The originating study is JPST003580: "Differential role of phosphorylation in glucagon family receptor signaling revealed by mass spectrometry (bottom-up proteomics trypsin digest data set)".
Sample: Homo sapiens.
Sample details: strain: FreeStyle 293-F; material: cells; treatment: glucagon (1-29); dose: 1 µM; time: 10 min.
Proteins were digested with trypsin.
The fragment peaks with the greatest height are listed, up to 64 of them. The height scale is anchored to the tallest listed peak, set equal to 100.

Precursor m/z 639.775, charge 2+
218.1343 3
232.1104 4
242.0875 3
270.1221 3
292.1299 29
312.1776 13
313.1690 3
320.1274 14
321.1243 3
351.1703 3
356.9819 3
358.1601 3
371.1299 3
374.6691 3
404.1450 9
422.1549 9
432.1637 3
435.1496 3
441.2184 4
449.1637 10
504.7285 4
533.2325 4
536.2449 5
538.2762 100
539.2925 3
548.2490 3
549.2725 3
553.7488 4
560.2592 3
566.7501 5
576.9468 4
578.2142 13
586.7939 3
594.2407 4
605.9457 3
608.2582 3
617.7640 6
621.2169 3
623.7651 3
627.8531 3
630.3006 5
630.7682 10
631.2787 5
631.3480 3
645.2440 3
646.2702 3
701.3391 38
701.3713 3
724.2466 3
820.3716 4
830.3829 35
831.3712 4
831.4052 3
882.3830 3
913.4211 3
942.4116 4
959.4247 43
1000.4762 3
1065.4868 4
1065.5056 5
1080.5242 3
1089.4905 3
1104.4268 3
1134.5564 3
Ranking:
  [+57.0215]-DFEEYPEHR (likely)
  D[+57.0215]FEEYPEHR (unlikely)
The fragments leave the site open.
Precursor neutral mass: 1277.535 Da
Peak labels (best match): 538.2762 [y4]; 959.4247 [y7]; 701.3391 [y5]; 830.3829 [y6]; 292.1299 [a2]; 320.1274 [b2]; 578.2142 [b4]; 312.1776 [y2]; 449.1637 [b3]; 630.7682 [precursor-H2O++]; 422.1549 [int(EEY)]; 404.1450 [int(EEY-H2O)]; 942.4116 [y7-NH3]; 441.2184 [y3]; 553.7488 [y8++]; 351.1703 [y5++]; 1104.4268 [b8]